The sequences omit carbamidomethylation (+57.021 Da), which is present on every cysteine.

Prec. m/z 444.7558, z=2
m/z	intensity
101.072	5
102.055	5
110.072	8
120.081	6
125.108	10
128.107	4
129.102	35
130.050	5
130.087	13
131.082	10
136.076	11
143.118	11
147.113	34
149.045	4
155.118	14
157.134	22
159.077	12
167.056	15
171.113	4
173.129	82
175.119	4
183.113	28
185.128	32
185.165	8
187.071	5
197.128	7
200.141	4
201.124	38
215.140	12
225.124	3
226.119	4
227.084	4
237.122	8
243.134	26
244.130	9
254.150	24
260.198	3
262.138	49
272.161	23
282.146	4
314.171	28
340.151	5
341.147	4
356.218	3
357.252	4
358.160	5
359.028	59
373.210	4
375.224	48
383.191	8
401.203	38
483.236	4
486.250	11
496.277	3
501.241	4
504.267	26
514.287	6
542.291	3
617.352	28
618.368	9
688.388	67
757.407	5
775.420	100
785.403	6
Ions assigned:
147.113 → y1 +K
262.138 → y2 +D
375.224 → y3 +I
504.267 → y4 +E
617.352 → y5 +L
688.388 → y6 +A
775.420 → y7 +S
201.124 → b2 +LS
272.161 → b3 +A
514.287 → b5 +LE
129.102 → y1-18
130.087 → y1-17
244.130 → y2-18
757.407 → y7-18
183.113 → b2-18
254.150 → b3-18
496.277 → b5-18
173.129 → a2
131.082 → int SA-28
157.134 → int AL-28
159.077 → int SA
185.128 → int AL
215.140 → int LE-28
225.124 → int LE-18
243.134 → int LE
314.171 → int ALE
340.151 → int EID-18
356.218 → int LEI
358.160 → int EID
401.203 → int SALE
102.055 → imm E
Suggested sequence: LSALEIDK (99%)
Modifications: none | Monoisotopic mass: 887.4964 Da | Precursor neutral mass: 887.497 Da | Stretches of unproven order: none

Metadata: Cleaved with trypsin. Which instrument and fragmentation? Q Exactive HF and HCD.